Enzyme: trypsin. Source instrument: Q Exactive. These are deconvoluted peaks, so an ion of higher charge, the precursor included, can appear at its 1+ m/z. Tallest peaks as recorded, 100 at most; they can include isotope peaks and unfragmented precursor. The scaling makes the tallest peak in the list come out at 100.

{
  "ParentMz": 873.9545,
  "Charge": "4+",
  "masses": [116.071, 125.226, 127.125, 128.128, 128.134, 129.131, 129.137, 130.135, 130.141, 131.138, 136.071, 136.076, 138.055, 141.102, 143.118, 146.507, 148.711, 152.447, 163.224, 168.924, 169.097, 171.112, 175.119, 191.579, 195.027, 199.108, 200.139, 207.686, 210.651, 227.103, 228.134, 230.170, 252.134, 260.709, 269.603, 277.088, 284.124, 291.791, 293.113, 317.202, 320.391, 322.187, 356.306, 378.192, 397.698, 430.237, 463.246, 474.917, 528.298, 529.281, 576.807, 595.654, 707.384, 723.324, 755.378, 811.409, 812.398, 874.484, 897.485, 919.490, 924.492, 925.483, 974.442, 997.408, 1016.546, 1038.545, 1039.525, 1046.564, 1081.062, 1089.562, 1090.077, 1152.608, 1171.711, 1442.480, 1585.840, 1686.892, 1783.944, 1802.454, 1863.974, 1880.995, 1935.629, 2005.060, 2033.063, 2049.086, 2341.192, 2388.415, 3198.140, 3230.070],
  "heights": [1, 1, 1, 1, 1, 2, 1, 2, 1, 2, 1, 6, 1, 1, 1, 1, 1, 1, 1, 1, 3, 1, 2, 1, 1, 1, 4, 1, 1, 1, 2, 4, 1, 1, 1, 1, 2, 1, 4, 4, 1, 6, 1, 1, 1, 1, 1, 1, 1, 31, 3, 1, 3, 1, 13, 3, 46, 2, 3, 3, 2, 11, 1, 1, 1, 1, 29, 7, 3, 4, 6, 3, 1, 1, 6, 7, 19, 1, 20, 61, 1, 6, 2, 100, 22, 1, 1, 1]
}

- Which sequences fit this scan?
  (tmt)-SPN(deam)PEGINIYEPAPPTGPTQRPLETLGNFR (confidence 95%)

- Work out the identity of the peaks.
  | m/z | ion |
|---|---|
| 127.125 | tag reporter |
| 128.128 | tag reporter |
| 128.134 | tag reporter |
| 129.131 | tag reporter |
| 129.137 | tag reporter |
| 130.135 | tag reporter |
| 130.141 | tag reporter |
| 131.138 | tag reporter |
| 136.076 | immonium Y |
| 141.102 | int PA-CO |
| 143.118 | int GI-CO |
| 169.097 | int PA |
| 171.112 | int GI |
| 175.119 | y1 |
| 199.108 | int PT |
| 200.139 | int IN-CO |
| 227.103 | int PE |
| 228.134 | int IN |
| 230.170 | cleaved tag |
| 284.124 | int PEG |
| 293.113 | int YE |
| 317.202 | b1 |
| 322.187 | y2 |
| 529.281 | b3 |
| 707.384 | y6 |
| 755.378 | b5 |
| 812.398 | b6 |
| 897.485 | a7 |
| 925.483 | b7 |
| 1039.525 | b8 |
| 1046.564 | y9 |
| 1081.062 | y20-NH3++ |
| 1089.562 | y20++ |
| 1152.608 | b9 |
| 1585.840 | y14 |
| 1686.892 | y15 |
| 1783.944 | y16 |
| 1863.974 | y17-NH3 |
| 1880.995 | y17 |
| 2049.086 | y19 |
| 2341.192 | y21 |

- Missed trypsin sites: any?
  Zero missed sites.

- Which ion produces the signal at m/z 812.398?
  m/z 812.398 is b6: the first 6 residues (SPNPEG), charge 1+.

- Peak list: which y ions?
  y1, y2, y6, y9, y14, y15, y16, y17, y19, y20 and y21.